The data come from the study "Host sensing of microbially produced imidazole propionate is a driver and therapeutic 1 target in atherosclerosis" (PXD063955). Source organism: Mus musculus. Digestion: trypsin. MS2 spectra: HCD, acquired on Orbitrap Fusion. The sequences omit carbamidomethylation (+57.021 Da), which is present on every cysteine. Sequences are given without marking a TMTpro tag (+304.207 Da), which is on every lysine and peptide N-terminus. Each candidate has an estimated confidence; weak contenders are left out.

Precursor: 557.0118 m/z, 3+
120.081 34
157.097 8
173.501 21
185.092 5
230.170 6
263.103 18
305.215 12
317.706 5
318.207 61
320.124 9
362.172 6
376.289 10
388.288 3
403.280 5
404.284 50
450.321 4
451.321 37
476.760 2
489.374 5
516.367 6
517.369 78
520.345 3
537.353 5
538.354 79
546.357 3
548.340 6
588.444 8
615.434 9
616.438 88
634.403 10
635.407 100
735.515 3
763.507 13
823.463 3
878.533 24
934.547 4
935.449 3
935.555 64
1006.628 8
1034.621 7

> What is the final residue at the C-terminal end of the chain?
Lysine, K.

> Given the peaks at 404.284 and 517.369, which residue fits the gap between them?
The gap is 113.085, which matches leucine or isoleucine (L/I), residue mass 113.084.

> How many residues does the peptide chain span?
It has 10 residues.

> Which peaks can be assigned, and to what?
mz,ion
451.321,y1 +K
538.354,y2 +S
635.407,y3 +P
318.207,y3^2
404.284,b1 +V
517.369,b2 +I
616.438,b3 +V
763.507,b4 +F
878.533,b5 +D
935.555,b6 +G
1034.621,b7 +V
520.345,y2-H2O
376.289,a1
489.374,a2
588.444,a3
735.515,a4
1006.628,a7
157.097,internal GV
185.092,internal PS
263.103,internal FD
320.124,internal FDG
362.172,internal VFD
120.081,immonium F
305.215,tag ion

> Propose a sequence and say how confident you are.
VIVFDGVPSK [high]

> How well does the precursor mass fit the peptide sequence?
The theoretical m/z is 557.0109, which gives an error of +1.7 ppm.

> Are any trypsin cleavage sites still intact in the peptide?
Zero missed sites.

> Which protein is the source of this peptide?
ATP-binding cassette sub-family E member 1 (Abce1, P61222), residues 532 to 541.

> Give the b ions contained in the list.
b1, b2, b3, b4, b5, b6 and b7.